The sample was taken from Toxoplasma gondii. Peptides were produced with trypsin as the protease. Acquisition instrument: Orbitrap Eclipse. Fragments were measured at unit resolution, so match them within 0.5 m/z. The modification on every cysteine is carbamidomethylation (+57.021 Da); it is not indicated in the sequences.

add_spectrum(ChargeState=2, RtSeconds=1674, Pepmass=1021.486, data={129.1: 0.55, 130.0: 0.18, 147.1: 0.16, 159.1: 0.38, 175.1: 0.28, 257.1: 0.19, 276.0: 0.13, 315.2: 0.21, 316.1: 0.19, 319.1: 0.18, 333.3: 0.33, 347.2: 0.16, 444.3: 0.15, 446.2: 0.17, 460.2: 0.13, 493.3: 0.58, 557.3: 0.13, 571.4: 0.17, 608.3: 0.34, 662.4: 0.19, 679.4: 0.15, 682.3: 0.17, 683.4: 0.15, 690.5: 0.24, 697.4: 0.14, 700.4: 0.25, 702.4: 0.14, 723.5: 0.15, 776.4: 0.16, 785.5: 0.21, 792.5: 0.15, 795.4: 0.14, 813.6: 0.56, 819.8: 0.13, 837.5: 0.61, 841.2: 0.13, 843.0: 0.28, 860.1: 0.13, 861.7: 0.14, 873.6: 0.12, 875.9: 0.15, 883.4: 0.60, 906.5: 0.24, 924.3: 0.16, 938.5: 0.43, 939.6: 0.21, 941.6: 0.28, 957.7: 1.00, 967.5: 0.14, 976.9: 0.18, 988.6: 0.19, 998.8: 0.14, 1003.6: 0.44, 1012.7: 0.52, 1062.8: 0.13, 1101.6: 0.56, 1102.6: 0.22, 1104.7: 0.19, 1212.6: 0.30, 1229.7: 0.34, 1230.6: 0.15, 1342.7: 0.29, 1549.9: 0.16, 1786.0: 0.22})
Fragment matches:
| m/z | ion |
|---|---|
| 147.1 | y1 |
| 333.3 | y2 |
| 493.3 | y3 |
| 608.3 | y4 |
| 679.4 | y5 |
| 837.5 | y7 |
| 938.5 | y8 |
| 1101.6 | y9 |
| 1229.7 | y10 |
| 1342.7 | y11 |
| 1786.0 | y15 |
| 957.7 | y16++ |
| 571.4 | b5 |
| 700.4 | b6 |
| 813.6 | b7 |
| 941.6 | b8 |
| 1104.7 | b9 |
| 1549.9 | b14 |
| 129.1 | y1-H2O |
| 315.2 | y2-H2O |
| 662.4 | y5-NH3 |
| 795.4 | b7-H2O |
| 785.5 | a7 |
| 682.3 | b6-H2O or b12++ |
| 1012.7 | parent-H2O++ |
| 159.1 | imm(W) |
| 939.6 | y8 isotope |
| 1102.6 | y9 isotope |
| 1230.6 | y10 isotope |
Call: KKGEQEIQYTGTADCWK
Conf.: 99%
Modified residues: only the fixed ones
Calculated mass: 2040.9575 Da
Matched intensity: 59%
Bonds covered: 13 of 16
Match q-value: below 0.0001
Protein's organism: Toxoplasma gondii
Observed mass: 2040.957 Da
Order taken from the database: G3-Q5, G11-T12